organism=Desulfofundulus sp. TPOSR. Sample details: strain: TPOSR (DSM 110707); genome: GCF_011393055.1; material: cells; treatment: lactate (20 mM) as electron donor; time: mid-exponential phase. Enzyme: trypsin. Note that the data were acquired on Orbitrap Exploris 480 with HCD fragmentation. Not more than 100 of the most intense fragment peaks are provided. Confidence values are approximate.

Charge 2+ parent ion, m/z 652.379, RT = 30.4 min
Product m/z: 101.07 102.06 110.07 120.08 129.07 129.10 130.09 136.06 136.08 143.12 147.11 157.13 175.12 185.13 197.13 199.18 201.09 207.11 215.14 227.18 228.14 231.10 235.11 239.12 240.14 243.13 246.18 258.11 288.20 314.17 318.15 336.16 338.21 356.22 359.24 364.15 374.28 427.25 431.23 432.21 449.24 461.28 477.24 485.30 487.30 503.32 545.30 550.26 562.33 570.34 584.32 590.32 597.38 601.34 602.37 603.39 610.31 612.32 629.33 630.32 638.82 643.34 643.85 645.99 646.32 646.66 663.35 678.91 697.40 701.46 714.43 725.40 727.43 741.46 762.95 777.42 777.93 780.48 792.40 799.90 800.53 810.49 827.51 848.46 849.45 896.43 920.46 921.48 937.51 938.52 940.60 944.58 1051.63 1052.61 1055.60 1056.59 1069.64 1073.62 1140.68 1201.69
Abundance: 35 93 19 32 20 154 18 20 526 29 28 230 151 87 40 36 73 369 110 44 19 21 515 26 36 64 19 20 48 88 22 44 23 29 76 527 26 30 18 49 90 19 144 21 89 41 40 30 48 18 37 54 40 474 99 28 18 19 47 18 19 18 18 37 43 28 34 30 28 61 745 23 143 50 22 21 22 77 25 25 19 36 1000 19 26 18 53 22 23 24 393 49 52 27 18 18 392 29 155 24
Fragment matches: 175.12 y(1); 288.20 y(2); 359.24 y(3); 487.30 y(4); 601.34 y(5); 714.43 y(6); 827.51 y(7); 940.60 y(8); 1069.64 y(9); 1140.68 y(10); 235.11 b(2); 364.15 b(3); 477.24 b(4); 590.32 b(5); 584.32 y(5)-NH3; 697.40 y(6)-NH3; 810.49 y(7)-NH3; 1051.63 y(9)-H2O; 1052.61 y(9)-NH3; 562.33 y(10)-NH3++; 207.11 a(2); 336.16 a(3); 449.24 a(4); 157.13 int(AI-CO); 185.13 int(AI); 199.18 int(IL-CO); 201.09 int(AE); 215.14 int(EI-CO); 227.18 int(IL); 228.14 int(LN); 243.13 int(EI); 314.17 int(AEI); 338.21 int(EIL-H2O); 356.22 int(EIL); 101.07 imm. Q; 102.06 imm. E; 136.08 imm. Y
Hits:
  YAEILLNQAIR 99%
Theoretical neutral mass: 1302.7296 Da | Precursor neutral mass: 1302.743 Da | Specificity: one end was not made by the enzyme | Order taken from the database: none